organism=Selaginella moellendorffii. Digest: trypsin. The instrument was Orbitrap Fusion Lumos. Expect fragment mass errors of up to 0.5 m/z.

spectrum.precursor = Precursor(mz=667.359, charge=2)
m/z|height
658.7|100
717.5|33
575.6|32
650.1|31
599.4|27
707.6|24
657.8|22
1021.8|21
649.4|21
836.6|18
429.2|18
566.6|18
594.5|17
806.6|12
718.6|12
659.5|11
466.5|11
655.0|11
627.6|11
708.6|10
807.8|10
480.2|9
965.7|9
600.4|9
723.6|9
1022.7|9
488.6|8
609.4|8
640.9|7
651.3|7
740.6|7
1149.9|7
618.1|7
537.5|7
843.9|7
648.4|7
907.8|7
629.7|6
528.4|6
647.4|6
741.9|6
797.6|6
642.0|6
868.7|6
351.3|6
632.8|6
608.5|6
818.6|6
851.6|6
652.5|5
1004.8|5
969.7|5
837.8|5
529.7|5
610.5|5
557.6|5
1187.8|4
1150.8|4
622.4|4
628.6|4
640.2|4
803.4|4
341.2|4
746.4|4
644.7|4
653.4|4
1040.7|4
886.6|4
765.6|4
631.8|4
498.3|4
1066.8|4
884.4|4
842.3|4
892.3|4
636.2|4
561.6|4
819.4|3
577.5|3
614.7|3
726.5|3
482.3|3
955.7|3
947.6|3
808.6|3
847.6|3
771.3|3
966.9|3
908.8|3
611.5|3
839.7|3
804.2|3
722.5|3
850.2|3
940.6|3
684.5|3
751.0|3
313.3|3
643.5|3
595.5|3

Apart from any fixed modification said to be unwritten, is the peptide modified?
Yes - dioxidation on W10.

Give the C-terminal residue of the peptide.
Lysine (K).

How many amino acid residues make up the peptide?
Its length is 11 residues.

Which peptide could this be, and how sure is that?
ALQNTVLQTW(+31.99)K 90%

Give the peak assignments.
466.5: y3
528.4: b5
566.6: y9-H2O(2+)
575.6: y9(2+)
577.5: y4-NH3
594.5: y4
595.5: y4 isotope
627.6: b6
628.6: b6 isotope
658.7: prec-H2O(2+)
707.6: y5
708.6: y5 isotope
723.6: b7-NH3
740.6: b7
806.6: y6
851.6: b8-NH3
868.7: b8
969.7: b9
1021.8: y8
1022.7: y8 isotope
1149.9: y9
1150.8: y9 isotope
1187.8: b10

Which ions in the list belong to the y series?
y3, y4, y5, y6, y8 and y9.

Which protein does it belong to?
Fructose-bisphosphate aldolase (SELMODRAFT_227983, D8RHD1), residues 332 to 342.

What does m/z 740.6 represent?
Peak at m/z 740.6, assigned b7: the first 7 residues (ALQNTVL), charge 1+.

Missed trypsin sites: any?
No missed sites.